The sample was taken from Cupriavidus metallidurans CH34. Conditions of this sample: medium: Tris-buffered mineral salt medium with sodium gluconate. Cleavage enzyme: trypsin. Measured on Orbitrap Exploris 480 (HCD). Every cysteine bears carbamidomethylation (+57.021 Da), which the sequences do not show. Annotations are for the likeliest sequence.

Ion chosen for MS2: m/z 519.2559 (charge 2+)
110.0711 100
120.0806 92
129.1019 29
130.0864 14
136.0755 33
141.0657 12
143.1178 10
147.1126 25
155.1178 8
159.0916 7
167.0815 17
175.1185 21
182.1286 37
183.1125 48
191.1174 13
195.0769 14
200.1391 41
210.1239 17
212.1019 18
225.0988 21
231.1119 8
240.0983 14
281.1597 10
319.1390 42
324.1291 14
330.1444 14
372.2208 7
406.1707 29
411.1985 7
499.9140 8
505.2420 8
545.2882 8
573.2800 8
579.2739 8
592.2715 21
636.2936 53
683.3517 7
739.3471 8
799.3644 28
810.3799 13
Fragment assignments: 319.1390 (y2+ +HY), 406.1707 (y3+ +S), 505.2420 (y4+ +V), 592.2715 (y5+ +S), 739.3471 (y6+ +F), 810.3799 (y7+ +A), 210.1239 (b2-H2O+), 281.1597 (b3-H2O+), 200.1391 (a2+), 225.0988 (SH internal), 411.1985 (SVSH internal), 110.0711 (imm. H), 120.0806 (imm. F), 136.0755 (imm. Y)
Peptide call: QVAFSVSHY (firm, 99%)
Modifications: none
Chemical formula: C48H68N12O14
Calculated mass: 1036.4978 Da
Matched intensity: 50%
Backbone bonds with an ion: 6 of 8
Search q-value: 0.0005
Protein: Glutamate/aspartate transport protein (ABC superfamily, peri_bind) high affinity periplasmic solute-binding protein (gltI, Q1LEI1)
Location: 127-135
Species: Cupriavidus metallidurans
Stretches of unproven order: Q1-V2, H8-Y9